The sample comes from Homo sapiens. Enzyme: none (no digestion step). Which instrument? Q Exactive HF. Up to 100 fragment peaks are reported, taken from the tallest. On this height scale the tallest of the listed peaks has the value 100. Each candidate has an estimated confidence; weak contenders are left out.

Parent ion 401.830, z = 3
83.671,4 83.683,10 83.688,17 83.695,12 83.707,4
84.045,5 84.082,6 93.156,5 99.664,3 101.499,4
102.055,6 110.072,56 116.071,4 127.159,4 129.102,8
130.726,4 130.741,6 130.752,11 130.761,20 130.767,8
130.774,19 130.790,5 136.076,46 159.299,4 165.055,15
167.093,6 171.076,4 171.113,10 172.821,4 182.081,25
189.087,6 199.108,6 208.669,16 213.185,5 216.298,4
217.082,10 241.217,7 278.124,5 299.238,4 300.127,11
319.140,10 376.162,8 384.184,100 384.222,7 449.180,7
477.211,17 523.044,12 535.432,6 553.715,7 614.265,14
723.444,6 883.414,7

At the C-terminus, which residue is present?
The residue is tyrosine (Y).

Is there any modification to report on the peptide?
Yes. On the peptide: oxidation on M4.

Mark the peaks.
182.081 y1 +Y | 319.140 y2 +H | 376.162 y3 +G | 477.211 y4 +T | 614.265 y5 +H | 553.715 y9²⁺ | 199.108 b2 +PT | 171.113 a2 | 84.045 imm E-H2O | 102.055 imm E | 110.072 imm H | 136.076 imm Y

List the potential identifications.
{"PTDM[Oxidation]EHTGHY": "99%"}

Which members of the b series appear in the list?
b2.

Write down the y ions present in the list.
y1, y2, y3, y4, y5 and y9.

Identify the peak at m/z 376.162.
At m/z 376.162: y3, corresponding to the last 3 residues (GHY), charge 1+.

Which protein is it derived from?
Protein EVI2A (EVI2A, P22794), residues 2 to 11.